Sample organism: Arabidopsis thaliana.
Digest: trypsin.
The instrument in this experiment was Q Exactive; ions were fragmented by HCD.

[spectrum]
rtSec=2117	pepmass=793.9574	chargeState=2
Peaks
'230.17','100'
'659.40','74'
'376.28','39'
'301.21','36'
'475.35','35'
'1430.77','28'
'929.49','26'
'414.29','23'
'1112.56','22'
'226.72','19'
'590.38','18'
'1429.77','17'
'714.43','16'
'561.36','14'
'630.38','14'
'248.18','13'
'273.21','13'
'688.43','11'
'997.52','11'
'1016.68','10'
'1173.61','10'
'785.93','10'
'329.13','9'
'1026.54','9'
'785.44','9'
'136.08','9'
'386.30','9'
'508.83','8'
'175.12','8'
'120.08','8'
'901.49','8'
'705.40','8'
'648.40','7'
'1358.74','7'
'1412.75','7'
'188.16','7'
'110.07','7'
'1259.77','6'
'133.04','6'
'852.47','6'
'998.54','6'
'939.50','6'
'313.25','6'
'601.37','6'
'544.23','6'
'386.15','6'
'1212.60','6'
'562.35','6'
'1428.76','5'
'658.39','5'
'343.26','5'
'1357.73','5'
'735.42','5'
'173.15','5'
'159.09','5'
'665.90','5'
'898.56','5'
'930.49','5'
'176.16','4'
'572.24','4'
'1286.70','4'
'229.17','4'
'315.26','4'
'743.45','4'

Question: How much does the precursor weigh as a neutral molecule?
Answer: Result 1585.900 Da; calc: (m/z − 1.00728) × 2.

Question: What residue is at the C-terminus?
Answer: Lysine, i.e. K.

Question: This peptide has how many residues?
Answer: 10 residues long.

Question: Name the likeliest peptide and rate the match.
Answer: (tmt)-AIFSSFDDVK(tmt) - 0.99

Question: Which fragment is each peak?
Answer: 230.17 [tag ion], 376.28 [y1], 301.21 [b1], 475.35 [y2], 414.29 [b2], 1112.56 [b8], 590.38 [y3], 561.36 [b3], 630.38 [b4-H2O], 273.21 [a1], 997.52 [b7], 1173.61 [y8], 1026.54 [y7], 785.44 [parent-NH3++], 386.30 [a2], 120.08 [immonium F], 705.40 [y4], 648.40 [b4], 852.47 [y5], 998.54 [b7 isotope], 939.50 [y6], 735.42 [b5], 1286.70 [y9]

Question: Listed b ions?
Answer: b1, b2, b3, b4, b5, b7 and b8.

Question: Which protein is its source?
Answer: Arabinosyltransferase XEG113 (XEG113, Q8VXZ5), residues 563 to 572 (not unique: other genes encoding it, 3).

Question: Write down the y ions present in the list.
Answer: y1, y2, y3, y4, y5, y6, y7, y8 and y9.

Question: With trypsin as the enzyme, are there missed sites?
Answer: Missed sites: 0.